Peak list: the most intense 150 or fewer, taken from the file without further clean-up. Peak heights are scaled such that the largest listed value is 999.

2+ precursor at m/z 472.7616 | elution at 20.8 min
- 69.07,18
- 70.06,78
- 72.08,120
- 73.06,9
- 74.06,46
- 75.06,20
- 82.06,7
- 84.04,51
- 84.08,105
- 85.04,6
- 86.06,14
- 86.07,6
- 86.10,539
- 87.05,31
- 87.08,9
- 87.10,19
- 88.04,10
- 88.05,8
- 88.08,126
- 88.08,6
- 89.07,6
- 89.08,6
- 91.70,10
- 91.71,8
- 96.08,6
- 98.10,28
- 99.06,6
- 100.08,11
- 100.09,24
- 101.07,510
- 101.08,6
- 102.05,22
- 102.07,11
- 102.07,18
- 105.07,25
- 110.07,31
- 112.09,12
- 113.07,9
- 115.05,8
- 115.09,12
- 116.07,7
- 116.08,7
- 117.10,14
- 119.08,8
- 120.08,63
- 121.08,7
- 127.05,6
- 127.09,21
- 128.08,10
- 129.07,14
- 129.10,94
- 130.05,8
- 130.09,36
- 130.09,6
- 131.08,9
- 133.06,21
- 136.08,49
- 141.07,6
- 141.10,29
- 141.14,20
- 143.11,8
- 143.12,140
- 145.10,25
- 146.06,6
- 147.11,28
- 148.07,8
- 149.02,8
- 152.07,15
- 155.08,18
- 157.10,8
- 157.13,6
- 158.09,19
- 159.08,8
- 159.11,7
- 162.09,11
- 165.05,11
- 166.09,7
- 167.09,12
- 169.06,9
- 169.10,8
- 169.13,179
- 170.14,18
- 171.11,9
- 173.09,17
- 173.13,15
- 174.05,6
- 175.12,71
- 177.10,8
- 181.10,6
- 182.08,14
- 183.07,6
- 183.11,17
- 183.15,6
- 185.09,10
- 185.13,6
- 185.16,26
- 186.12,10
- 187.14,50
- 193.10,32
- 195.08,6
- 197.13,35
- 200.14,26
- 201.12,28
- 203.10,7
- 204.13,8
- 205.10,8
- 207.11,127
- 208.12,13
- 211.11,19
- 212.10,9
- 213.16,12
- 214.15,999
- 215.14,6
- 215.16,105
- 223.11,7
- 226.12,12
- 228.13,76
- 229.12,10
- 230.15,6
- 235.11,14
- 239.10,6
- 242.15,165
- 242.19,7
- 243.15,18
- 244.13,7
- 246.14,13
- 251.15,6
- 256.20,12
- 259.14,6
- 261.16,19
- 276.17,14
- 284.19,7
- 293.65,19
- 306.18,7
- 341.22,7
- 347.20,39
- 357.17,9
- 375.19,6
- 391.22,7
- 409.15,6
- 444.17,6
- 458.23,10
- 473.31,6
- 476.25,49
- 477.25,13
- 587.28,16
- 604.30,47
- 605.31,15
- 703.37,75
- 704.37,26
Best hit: (+57.02)-AIVQEATR
Confidence in the match: favoured
Next best: -
Precursor neutral mass: 943.509 Da
Peak assignments: y1 = 175.12, y2 = 276.17, y3 = 347.20, y4 = 476.25, y5 = 604.30, y6 = 703.37, b1 = 129.07, b2 = 242.15, b3 = 341.22, y1-NH3 = 158.09, y2-NH3 = 259.14, y4-H2O = 458.23, y5-NH3 = 587.28, y5-H2O^2 = 293.65, a1 = 101.07, a2 = 214.15, AT-CO internal = 145.10, AT-H2O internal = 155.08, AT internal = 173.09, IV-CO internal = 185.16, VQ-CO internal = 200.14, IV internal = 213.16, VQ internal = 228.13, VQE internal = 357.17, imm V = 72.08, imm T = 74.06, imm E-H2O = 84.04, imm L/I = 86.10, imm E = 102.05, imm R-NH3 = 112.09, imm L/I iso1 = 87.10, a2 iso1 = 215.16, b2 iso1 = 243.15, y4 iso1 = 477.25, y5 iso1 = 605.31, y6 iso1 = 704.37

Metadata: Digestion enzyme: trypsin. Ion dissociation was performed by HCD.